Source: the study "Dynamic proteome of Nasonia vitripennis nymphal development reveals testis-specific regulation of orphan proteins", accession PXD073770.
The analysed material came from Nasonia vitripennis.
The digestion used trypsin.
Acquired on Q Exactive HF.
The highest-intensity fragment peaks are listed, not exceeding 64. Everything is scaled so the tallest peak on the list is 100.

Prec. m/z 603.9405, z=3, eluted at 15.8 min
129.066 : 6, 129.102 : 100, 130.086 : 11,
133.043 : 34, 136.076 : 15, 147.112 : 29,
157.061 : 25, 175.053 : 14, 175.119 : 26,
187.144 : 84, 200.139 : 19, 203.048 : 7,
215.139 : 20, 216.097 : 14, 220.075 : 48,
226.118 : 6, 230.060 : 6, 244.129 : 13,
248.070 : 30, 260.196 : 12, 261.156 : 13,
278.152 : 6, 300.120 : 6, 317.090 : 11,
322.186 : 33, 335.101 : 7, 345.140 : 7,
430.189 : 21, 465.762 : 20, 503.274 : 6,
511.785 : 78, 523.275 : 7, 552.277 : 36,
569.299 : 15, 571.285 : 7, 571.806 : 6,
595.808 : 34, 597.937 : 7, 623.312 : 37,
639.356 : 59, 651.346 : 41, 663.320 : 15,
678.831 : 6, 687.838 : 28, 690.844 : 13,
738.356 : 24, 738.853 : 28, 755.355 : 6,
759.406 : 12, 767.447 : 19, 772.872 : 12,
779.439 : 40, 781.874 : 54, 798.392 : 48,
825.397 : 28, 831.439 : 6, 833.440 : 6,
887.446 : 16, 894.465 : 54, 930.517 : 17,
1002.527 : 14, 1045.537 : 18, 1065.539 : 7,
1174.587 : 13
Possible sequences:
#1 C[Carbamidomethyl]SSTEAEDYKGGHGALK | confident, 99%
Formula: C74H116N22O29S; Matched intensity: 47%; Source protein: Transferrin (A0A7M7QMN1); Species: Nasonia vitripennis; Order taken from the database: G11-A15
Fragment assignments: y1 +K (147.112); y2 +L (260.196); y7 (639.356); y8 +K (767.447); y9 +Y (930.517); y9^2+ (465.762); y10 +D (1045.537); y10^2+ (523.275); y11 +E (1174.587); y12^2+ +A (623.312); y13^2+ +E (687.838); y14^2+ +T (738.356); y15^2+ +S (781.874); y16^2+ +S (825.397); b2 +C[Carbamidomethyl]S (248.070); b3 +S (335.101); y1-18 (129.102); y1-17 (130.086); y13-18^2+ (678.831); y15-18^2+ (772.872); b2-18 (230.060); b3-18 (317.090); a1 (133.043); a2 (220.075); parent-18^3+ (597.937); imm. Y (136.076); y14^2+ isotope (738.853)